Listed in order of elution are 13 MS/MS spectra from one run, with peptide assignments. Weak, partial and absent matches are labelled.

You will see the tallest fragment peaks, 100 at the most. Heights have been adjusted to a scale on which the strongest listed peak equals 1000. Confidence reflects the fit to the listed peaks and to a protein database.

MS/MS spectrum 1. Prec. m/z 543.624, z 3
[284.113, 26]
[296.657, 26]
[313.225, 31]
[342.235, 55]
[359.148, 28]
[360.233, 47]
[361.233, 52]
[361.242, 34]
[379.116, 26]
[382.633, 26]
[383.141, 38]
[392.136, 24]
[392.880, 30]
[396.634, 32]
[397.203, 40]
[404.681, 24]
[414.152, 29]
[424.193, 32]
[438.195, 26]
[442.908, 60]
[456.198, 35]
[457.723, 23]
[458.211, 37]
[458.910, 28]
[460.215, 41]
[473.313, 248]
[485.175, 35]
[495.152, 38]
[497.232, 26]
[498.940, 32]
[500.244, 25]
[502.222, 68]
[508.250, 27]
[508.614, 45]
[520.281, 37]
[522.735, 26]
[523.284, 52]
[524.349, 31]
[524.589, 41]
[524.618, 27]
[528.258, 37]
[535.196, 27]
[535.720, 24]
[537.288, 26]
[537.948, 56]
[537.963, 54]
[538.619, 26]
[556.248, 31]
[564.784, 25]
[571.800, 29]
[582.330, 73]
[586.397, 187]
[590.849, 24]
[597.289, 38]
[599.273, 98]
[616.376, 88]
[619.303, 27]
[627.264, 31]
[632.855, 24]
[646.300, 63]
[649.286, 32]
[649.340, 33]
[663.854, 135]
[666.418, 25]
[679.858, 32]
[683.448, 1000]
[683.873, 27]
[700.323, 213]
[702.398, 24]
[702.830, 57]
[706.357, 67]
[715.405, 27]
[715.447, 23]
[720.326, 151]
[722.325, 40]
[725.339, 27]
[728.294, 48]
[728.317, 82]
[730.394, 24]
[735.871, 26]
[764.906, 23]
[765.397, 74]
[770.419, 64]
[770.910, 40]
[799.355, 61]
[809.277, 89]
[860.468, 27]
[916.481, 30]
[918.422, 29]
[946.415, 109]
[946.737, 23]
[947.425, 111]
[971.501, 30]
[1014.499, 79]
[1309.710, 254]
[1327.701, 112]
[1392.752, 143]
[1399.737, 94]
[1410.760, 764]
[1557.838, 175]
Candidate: AFTERDPEPIIK[Carbamidomethyl]R
P(correct): 35%
Competing matches: AFTERDPEPILK[Carbamidomethyl]R (prob. 35%)
Observed mass: 1627.850 Da
Peak assignments for the first candidate: 360.233 -> y2 | 473.313 -> y3 | 586.397 -> y4 | 683.448 -> y5 | 342.235 -> y5^2 | 590.849 -> y9^2 | 1309.710 -> y10 | 1410.760 -> y11 | 1557.838 -> y12 | 720.326 -> b6 | 946.415 -> b8 | 666.418 -> y5-NH3 | 582.330 -> y9-NH3^2 | 1392.752 -> y11-H2O | 770.419 -> y12-H2O^2 | 770.910 -> y12-NH3^2 | 799.355 -> b7-H2O | 918.422 -> a8 | 537.948 -> precursor-NH3^3 | 502.222 -> int TERD | 947.425 -> b8 M+1

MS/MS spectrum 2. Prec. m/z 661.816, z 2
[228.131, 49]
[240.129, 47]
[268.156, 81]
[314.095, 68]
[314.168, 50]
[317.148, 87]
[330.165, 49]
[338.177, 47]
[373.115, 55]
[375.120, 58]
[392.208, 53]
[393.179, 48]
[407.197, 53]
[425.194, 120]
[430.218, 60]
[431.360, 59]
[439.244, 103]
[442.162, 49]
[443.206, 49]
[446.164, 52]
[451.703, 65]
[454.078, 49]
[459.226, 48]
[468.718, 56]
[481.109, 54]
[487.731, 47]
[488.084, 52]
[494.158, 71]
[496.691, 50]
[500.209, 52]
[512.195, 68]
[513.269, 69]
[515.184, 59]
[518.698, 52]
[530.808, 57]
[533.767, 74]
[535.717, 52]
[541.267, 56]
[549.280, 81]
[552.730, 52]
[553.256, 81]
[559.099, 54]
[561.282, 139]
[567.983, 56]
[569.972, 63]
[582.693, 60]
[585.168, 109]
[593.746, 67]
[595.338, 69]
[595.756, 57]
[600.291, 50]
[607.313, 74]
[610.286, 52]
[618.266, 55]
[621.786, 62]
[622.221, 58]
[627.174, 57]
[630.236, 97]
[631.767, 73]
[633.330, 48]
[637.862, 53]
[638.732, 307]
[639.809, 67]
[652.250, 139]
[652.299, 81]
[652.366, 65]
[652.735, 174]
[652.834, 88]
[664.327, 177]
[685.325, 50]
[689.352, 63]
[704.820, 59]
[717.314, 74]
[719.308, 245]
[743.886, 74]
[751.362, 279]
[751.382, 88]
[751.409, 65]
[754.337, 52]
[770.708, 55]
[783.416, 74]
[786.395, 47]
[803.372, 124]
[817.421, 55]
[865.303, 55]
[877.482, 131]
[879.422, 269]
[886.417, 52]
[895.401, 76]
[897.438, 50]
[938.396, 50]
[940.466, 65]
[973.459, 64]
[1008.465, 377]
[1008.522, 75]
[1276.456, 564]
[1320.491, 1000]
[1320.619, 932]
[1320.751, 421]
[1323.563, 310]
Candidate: EAIEQSGLDMTK via the M+1 peak
P(correct): 90%
Mods: none; Molecular formula: C54H92N14O22S; Intensity explained: 14%; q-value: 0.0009; Observed mass: 1321.617 Da (M+1 peak); Order taken from the database: E1-A2, L8-K12
Peak assignments: 607.313 -> y5 | 664.327 -> y6 | 751.362 -> y7 | 879.422 -> y8 | 1008.465 -> y9 | 561.282 -> y10^2 | 314.168 -> b3 | 443.206 -> b4 | 553.256 -> b5-H2O

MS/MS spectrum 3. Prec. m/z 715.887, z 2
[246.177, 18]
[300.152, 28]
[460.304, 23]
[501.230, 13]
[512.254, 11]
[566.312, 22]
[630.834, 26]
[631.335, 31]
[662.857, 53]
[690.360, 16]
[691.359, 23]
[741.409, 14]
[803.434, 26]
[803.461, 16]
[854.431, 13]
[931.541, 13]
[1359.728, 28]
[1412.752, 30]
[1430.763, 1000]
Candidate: AVEAEK[Methyl]VDDLTVK
P(correct): 30%
Observed mass: 1429.759 Da
Peak assignments: 246.177 -> y2 | 460.304 -> y4 | 690.360 -> y6 | 931.541 -> y8 | 566.312 -> y10^2 | 630.834 -> y11^2 | 1359.728 -> y12 | 300.152 -> b3 | 741.409 -> b7 | 1430.763 -> precursor | 631.335 -> y11^2 M+1

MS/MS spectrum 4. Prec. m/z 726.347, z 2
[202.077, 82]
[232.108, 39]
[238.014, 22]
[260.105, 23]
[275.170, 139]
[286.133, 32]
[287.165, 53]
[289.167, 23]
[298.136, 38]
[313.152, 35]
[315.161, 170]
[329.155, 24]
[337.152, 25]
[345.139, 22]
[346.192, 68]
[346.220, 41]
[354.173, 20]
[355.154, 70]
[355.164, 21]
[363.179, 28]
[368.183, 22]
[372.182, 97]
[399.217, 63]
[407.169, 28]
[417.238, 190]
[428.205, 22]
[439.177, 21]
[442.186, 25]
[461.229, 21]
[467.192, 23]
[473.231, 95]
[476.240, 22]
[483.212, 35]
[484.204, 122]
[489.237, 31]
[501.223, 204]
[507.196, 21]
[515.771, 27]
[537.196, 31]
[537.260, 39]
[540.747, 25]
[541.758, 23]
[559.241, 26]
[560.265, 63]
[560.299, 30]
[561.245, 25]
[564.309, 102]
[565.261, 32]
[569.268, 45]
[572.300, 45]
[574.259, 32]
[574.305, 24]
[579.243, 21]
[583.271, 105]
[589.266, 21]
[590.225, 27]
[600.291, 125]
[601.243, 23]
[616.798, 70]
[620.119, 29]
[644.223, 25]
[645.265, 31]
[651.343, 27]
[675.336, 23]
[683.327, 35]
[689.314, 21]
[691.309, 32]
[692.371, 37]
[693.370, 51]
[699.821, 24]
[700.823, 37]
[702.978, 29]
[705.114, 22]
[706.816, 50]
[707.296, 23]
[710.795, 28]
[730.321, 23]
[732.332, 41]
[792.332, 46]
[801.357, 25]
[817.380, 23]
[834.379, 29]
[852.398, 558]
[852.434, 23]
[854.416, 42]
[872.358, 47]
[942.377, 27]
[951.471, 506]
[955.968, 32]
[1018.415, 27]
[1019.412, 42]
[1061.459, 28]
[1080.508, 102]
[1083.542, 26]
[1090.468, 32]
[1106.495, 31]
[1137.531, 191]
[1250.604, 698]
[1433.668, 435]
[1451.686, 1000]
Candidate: SNIGEVC[Carbamidomethyl]QFAAAGK
P(correct): 99%
Mods: carbamidomethylation on C7; Molecular formula: C61H98N18O21S; Intensity explained: 68%; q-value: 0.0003; Observed mass: 1450.679 Da; Order taken from the database: S1-N2, A12-K14
Peak assignments: 275.170 -> y3 | 417.238 -> y5 | 564.309 -> y6 | 692.371 -> y7 | 852.398 -> y8 | 951.471 -> y9 | 476.240 -> y9^2 | 1080.508 -> y10 | 540.747 -> y10^2 | 1137.531 -> y11 | 569.268 -> y11^2 | 1250.604 -> y12 | 202.077 -> b2 | 315.161 -> b3 | 372.182 -> b4 | 501.223 -> b5 | 600.291 -> b6 | 1106.495 -> b10 | 675.336 -> y7-NH3 | 560.265 -> y11-H2O^2 | 616.798 -> y12-H2O^2 | 298.136 -> b3-NH3 | 354.173 -> b4-H2O | 355.164 -> b4-NH3 | 483.212 -> b5-H2O | 484.204 -> b5-NH3 | 583.271 -> b6-NH3 | 1018.415 -> b9-NH3 | 287.165 -> a3 | 473.231 -> a5 | 572.300 -> a6 | 1451.686 -> precursor | 232.108 -> int VC[Carbamidomethyl]-CO | 260.105 -> int VC[Carbamidomethyl] | 507.196 -> int C[Carbamidomethyl]QFA

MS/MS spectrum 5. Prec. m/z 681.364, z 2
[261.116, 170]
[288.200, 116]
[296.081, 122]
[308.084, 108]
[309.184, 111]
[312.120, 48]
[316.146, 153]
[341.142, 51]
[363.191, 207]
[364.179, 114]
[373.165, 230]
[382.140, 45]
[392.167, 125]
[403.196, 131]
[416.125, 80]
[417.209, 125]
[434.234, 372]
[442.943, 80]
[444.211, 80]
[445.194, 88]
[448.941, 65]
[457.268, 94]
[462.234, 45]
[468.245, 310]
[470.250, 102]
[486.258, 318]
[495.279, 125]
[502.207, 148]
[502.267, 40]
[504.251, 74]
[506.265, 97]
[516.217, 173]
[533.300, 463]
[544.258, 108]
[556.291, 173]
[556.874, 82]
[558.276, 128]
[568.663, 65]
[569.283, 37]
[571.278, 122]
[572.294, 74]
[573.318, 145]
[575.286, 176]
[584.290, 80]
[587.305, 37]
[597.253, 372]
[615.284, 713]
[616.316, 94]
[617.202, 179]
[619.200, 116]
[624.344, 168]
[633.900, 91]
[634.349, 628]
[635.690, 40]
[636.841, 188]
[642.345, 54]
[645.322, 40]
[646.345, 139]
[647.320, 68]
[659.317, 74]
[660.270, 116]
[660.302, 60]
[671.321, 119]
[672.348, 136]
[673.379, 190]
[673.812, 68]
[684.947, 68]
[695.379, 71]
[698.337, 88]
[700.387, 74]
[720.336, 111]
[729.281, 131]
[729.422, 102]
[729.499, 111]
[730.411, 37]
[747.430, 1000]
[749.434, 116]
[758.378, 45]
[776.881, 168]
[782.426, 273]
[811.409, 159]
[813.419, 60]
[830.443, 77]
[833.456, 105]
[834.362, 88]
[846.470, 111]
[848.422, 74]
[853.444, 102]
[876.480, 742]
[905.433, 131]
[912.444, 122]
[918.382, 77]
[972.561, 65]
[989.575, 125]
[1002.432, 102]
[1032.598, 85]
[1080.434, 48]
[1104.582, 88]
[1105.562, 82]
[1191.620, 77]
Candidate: AVSDLQ[Deamidated]LTVASTR
P(correct): 99%
Mods: deamidation on Q6; Molecular formula: C57H100N16O22; Intensity explained: 37%; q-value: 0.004; Observed mass: 1360.713 Da; Order taken from the database: A1-V2, A10-R13
Peak assignments: 434.234 -> y4 | 533.300 -> y5 | 634.349 -> y6 | 747.430 -> y7 | 876.480 -> y8 | 989.575 -> y9 | 495.279 -> y9^2 | 1104.582 -> y10 | 1191.620 -> y11 | 373.165 -> b4 | 486.258 -> b5 | 417.209 -> y4-NH3 | 729.422 -> y7-H2O | 730.411 -> y7-NH3 | 587.305 -> y11-H2O^2 | 636.841 -> y12-H2O^2 | 468.245 -> b5-H2O | 811.409 -> b8-H2O | 316.146 -> int SDL | 445.194 -> int SDLQ[Deamidated]

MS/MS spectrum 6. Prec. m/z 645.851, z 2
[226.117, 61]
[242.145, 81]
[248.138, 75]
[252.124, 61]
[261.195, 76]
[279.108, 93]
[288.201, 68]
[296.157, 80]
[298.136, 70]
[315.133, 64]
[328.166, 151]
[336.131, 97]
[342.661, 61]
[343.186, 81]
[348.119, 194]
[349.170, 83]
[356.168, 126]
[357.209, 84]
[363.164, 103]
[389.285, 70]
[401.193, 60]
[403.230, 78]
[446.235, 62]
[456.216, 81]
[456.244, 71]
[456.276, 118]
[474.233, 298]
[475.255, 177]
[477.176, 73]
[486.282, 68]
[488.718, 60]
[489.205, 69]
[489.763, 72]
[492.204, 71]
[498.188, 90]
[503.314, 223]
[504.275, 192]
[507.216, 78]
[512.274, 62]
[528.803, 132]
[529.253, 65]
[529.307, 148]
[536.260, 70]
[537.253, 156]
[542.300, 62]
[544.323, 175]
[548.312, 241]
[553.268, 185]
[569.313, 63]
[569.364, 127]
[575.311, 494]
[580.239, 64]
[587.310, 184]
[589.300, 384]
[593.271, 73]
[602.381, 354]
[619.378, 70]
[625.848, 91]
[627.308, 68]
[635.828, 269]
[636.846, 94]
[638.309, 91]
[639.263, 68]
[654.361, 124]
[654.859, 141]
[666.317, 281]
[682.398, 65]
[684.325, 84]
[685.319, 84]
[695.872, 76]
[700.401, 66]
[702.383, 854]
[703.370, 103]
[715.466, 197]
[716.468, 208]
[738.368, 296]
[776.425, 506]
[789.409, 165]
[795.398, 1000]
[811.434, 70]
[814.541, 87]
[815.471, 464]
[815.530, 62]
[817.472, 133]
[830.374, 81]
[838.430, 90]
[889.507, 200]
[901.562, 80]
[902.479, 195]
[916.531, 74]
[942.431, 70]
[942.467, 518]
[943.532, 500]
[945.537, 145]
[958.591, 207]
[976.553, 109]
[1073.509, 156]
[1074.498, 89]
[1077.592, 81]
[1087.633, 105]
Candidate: MTIQLINNVSR via the M+2 peak
P(correct): 99%
Mods: none; Molecular formula: C54H97N17O17S; Intensity explained: 25%; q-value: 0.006; Observed mass: 1289.687 Da (M+2 peak); Order taken from the database: M1-T2, N8-R11
Peak assignments: 475.255 -> y4 | 589.300 -> y5 | 702.383 -> y6 | 815.471 -> y7 | 943.532 -> y8 | 528.803 -> y9^2 | 474.233 -> b4 | 587.310 -> b5 | 700.401 -> b6 | 343.186 -> y6-NH3^2 | 328.166 -> b3-H2O | 456.216 -> b4-H2O | 569.313 -> b5-H2O | 682.398 -> b6-H2O | 456.276 -> int TIQL | 529.307 -> y9^2 M+1

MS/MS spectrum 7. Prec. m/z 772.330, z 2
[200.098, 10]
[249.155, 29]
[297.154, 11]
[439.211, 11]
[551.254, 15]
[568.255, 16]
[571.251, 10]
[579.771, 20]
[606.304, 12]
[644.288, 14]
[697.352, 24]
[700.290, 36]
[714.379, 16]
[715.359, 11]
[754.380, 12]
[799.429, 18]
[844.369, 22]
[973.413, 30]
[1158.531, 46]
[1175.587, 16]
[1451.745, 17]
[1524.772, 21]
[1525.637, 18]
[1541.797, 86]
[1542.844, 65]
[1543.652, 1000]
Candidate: C[Pyro-carbamidomethyl]LEGKEFEEYEK
P(correct): 40%
Observed mass: 1542.645 Da
Peak assignments: 439.211 -> y3 | 568.255 -> y4 | 844.369 -> y6 | 973.413 -> y7 | 551.254 -> y8^2 | 1158.531 -> y9 | 579.771 -> y9^2 | 644.288 -> y10^2 | 571.251 -> b5 | 700.290 -> b6 | 1543.652 -> precursor

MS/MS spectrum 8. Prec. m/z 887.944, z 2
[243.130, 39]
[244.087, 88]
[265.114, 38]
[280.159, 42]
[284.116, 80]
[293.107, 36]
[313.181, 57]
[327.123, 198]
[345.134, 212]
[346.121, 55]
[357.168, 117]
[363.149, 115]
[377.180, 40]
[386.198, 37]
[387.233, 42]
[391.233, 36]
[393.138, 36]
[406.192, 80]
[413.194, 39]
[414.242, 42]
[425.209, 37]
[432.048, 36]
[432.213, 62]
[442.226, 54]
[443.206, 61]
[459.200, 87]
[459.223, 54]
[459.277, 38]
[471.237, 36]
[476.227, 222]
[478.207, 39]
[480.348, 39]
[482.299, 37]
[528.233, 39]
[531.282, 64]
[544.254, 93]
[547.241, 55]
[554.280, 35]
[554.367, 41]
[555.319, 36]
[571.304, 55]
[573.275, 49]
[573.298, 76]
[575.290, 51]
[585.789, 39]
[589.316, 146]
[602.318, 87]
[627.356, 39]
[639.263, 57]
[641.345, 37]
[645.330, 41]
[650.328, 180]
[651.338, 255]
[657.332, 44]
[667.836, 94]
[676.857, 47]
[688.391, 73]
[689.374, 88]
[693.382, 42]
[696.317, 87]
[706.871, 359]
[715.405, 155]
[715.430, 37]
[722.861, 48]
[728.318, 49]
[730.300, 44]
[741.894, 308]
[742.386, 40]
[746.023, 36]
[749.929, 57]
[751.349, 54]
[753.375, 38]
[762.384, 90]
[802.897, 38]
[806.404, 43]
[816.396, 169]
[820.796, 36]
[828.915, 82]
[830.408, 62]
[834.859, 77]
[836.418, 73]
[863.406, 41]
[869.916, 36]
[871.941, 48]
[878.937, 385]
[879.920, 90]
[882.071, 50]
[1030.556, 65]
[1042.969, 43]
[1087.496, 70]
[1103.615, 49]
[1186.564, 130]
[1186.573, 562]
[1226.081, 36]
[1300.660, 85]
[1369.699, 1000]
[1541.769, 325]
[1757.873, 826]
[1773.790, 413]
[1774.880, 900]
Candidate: AAVAEMKDGDVVLLENT
P(correct): 99%
Mods: none; Molecular formula: C75H127N19O28S; Intensity explained: 38%; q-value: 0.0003; Observed mass: 1773.873 Da; Order taken from the database: A1-A4, K7-D8, G9-V11, N16-T17
Peak assignments: 363.149 -> y3 | 476.227 -> y4 | 589.316 -> y5 | 688.391 -> y6 | 313.181 -> b4 | 442.226 -> b5 | 573.275 -> b6 | 816.396 -> b8 | 1087.496 -> b11 | 544.254 -> b11^2 | 1186.573 -> b12 | 650.328 -> b13^2 | 706.871 -> b14^2 | 1541.769 -> b15 | 345.134 -> y3-H2O | 346.121 -> y3-NH3 | 459.200 -> y4-NH3 | 571.304 -> y5-H2O | 722.861 -> y13-H2O^2 | 762.384 -> b15-H2O^2 | 878.937 -> precursor-H2O^2 | 1774.880 -> precursor

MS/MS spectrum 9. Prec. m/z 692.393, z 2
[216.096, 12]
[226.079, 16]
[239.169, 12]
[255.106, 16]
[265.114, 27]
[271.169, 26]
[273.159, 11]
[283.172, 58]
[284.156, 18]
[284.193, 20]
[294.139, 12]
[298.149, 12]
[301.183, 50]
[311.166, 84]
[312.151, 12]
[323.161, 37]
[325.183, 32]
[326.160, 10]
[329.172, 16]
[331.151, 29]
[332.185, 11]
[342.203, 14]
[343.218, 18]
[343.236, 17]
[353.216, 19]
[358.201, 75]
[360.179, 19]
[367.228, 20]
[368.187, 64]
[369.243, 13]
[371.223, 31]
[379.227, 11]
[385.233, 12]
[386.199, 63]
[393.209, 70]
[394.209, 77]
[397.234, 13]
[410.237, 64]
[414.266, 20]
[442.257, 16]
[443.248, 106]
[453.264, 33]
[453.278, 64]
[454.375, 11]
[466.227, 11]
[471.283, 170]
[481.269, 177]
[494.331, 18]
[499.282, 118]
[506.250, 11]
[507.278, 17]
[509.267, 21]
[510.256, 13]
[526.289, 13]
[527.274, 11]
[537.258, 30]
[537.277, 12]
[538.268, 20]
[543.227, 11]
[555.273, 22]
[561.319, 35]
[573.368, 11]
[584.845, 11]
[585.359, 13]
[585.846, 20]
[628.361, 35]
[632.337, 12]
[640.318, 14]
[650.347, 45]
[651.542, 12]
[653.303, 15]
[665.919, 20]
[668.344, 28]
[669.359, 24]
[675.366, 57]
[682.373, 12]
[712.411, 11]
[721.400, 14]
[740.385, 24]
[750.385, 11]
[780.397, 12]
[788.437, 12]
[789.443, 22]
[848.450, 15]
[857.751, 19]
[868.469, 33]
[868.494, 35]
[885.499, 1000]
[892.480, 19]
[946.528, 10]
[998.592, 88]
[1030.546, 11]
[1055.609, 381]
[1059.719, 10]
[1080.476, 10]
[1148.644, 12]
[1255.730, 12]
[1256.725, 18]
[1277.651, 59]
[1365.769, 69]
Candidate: GASIGLPLNETLAK
P(correct): 99%
Mods: none; Molecular formula: C61H106N16O20; Intensity explained: 56%; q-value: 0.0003; Observed mass: 1382.771 Da; Order taken from the database: G1-A2, E10-K14
Peak assignments: 561.319 -> y5 | 675.366 -> y6 | 788.437 -> y7 | 885.499 -> y8 | 443.248 -> y8^2 | 998.592 -> y9 | 1055.609 -> y10 | 584.845 -> y11^2 | 1255.730 -> y12 | 628.361 -> y12^2 | 216.096 -> b3 | 386.199 -> b5 | 499.282 -> b6 | 414.266 -> y4-H2O | 868.469 -> y8-NH3 | 311.166 -> b4-H2O | 368.187 -> b5-H2O | 481.269 -> b6-H2O | 284.193 -> int IGL | 325.183 -> int PLN | 371.223 -> int SIGL | 555.273 -> int PLNET

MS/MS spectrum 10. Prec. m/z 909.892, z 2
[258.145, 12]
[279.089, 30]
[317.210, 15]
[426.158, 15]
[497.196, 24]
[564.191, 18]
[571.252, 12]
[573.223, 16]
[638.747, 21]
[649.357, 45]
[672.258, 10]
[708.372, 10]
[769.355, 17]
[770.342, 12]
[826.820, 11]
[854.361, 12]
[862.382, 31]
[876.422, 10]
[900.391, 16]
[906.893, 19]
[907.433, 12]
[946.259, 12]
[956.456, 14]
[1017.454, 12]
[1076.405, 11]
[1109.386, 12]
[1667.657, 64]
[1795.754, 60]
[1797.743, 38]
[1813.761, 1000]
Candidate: DYFATFDC[Carbamidomethyl]FPIYEK via the M+3 peak
P(correct): 85%
Mods: carbamidomethylation on C8; Molecular formula: C87H114N16O25S; Intensity explained: 8%; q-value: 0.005; Observed mass: 1817.769 Da (M+3 peak); Order taken from the database: D1-Y2, T5-D7, C8-F9, P10-K14
Peak assignments: 649.357 -> y5 | 956.456 -> y7 | 769.355 -> y12^2 | 426.158 -> b3 | 497.196 -> b4 | 258.145 -> y2-H2O

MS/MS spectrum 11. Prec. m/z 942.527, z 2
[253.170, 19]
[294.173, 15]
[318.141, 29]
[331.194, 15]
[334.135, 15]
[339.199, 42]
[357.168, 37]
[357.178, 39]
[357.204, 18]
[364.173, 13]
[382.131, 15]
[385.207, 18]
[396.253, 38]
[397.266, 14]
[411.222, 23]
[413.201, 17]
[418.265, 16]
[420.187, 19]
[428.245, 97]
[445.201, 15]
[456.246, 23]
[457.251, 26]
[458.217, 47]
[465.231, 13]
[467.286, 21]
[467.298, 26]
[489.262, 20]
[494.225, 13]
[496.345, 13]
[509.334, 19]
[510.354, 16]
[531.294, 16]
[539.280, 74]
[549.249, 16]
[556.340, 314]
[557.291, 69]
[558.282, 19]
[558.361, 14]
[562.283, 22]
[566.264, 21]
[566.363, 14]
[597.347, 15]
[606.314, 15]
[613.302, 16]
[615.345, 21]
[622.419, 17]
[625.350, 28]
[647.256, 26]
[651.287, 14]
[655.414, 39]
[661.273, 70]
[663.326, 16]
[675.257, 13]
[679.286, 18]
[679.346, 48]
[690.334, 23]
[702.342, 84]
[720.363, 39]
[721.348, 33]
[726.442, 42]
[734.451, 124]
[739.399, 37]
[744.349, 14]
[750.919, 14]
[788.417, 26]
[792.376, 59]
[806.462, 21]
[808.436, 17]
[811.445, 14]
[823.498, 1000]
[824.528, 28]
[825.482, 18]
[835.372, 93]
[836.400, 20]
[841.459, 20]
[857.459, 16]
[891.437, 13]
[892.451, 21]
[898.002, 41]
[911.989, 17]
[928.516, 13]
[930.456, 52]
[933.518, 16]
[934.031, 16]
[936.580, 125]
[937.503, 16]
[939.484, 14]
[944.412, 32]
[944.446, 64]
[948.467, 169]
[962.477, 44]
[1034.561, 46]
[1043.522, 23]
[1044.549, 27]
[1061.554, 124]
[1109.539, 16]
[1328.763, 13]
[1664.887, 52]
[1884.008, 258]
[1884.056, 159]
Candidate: GIVDATYDLIPAVKPQIA
P(correct): 99%
Mods: none; Molecular formula: C87H142N20O26; Intensity explained: 56%; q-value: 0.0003; Observed mass: 1883.039 Da; Order taken from the database: G1-I2, V3-D4
Peak assignments: 331.194 -> y3 | 428.245 -> y4 | 556.340 -> y5 | 655.414 -> y6 | 726.442 -> y7 | 823.498 -> y8 | 936.580 -> y9 | 857.459 -> y16^2 | 385.207 -> b4 | 456.246 -> b5 | 557.291 -> b6 | 720.363 -> b7 | 835.372 -> b8 | 948.467 -> b9 | 1061.554 -> b10 | 841.459 -> b16^2 | 898.002 -> b17^2 | 411.222 -> y4-NH3 | 806.462 -> y8-NH3 | 539.280 -> b6-H2O | 702.342 -> b7-H2O | 930.456 -> b9-H2O | 1043.522 -> b10-H2O | 1664.887 -> b16-NH3 | 933.518 -> precursor-H2O^2 | 934.031 -> precursor-NH3^2 | 339.199 -> int PQI | 467.298 -> int KPQI

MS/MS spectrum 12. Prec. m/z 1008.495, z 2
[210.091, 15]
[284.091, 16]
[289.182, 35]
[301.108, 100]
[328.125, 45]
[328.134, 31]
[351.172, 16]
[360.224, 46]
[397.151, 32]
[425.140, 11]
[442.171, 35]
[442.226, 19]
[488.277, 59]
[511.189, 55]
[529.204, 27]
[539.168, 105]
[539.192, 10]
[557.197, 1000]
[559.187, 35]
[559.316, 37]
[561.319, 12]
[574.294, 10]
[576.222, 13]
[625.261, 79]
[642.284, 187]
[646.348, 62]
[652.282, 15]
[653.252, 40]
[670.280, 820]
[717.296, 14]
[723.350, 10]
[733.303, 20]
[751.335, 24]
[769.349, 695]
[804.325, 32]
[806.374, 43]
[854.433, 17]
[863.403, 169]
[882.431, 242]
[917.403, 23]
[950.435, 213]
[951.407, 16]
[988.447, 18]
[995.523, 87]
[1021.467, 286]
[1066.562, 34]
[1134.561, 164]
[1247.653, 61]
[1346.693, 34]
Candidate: C[Carbamidomethyl]IAN[Ammonia-loss]DIVIIASGC[Carbamidomethyl]SAQAAAK
P(correct): 65%
Observed mass: 2014.975 Da
Peak assignments: 289.182 -> y3 | 360.224 -> y4 | 488.277 -> y5 | 559.316 -> y6 | 646.348 -> y7 | 806.374 -> y8 | 863.403 -> y9 | 950.435 -> y10 | 1021.467 -> y11 | 1134.561 -> y12 | 1247.653 -> y13 | 1346.693 -> y14 | 442.171 -> b4 | 557.197 -> b5 | 670.280 -> b6 | 769.349 -> b7 | 882.431 -> b8 | 995.523 -> b9 | 1066.562 -> b10 | 425.140 -> b4-NH3 | 539.192 -> b5-H2O | 652.282 -> b6-H2O | 653.252 -> b6-NH3 | 751.335 -> b7-H2O | 529.204 -> a5 | 642.284 -> a6 | 854.433 -> a8

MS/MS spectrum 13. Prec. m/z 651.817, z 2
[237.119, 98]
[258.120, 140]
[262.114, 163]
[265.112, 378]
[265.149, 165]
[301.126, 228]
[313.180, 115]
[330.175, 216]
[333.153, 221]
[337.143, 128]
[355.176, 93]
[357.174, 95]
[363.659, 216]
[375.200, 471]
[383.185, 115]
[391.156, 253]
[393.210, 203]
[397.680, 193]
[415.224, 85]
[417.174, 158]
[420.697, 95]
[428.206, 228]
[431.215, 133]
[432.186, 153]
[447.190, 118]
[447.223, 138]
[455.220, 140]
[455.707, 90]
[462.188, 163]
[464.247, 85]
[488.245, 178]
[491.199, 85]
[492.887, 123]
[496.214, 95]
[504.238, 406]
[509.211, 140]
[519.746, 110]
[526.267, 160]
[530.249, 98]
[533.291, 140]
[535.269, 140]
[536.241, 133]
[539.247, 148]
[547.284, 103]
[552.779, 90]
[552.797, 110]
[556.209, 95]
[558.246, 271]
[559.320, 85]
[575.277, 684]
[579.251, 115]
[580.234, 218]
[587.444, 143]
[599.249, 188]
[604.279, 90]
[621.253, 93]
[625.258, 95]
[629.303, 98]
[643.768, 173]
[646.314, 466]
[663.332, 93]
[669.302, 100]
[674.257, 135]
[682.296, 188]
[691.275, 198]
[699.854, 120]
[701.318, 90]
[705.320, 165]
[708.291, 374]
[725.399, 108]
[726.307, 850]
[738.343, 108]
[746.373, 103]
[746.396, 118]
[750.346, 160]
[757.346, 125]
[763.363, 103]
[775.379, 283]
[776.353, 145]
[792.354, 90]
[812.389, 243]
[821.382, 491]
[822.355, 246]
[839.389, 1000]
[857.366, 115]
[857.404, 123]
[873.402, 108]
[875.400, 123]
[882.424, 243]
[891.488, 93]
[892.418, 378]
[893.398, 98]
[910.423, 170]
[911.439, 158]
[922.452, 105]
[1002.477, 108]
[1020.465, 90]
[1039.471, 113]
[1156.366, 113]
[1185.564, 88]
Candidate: TYAFNELAQFV
P(correct): 90%
Mods: none; Molecular formula: C62H87N13O18; Intensity explained: 33%; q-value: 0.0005; Observed mass: 1301.619 Da; Order taken from the database: T1-E6, Q9-V11
Peak assignments: 393.210 -> y3 | 464.247 -> y4 | 726.307 -> b6 | 839.389 -> b7 | 910.423 -> b8 | 375.200 -> y3-H2O | 447.223 -> y4-NH3 | 579.251 -> b5-H2O | 580.234 -> b5-NH3 | 708.291 -> b6-H2O | 821.382 -> b7-H2O | 822.355 -> b7-NH3 | 892.418 -> b8-H2O | 893.398 -> b8-NH3 | 1020.465 -> b9-H2O | 237.119 -> a2 | 882.424 -> a8 | 333.153 -> int AFN | 357.174 -> int NEL | 391.156 -> int FNE | 496.214 -> int YAFN

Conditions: Proteins were proteolysed with trypsin.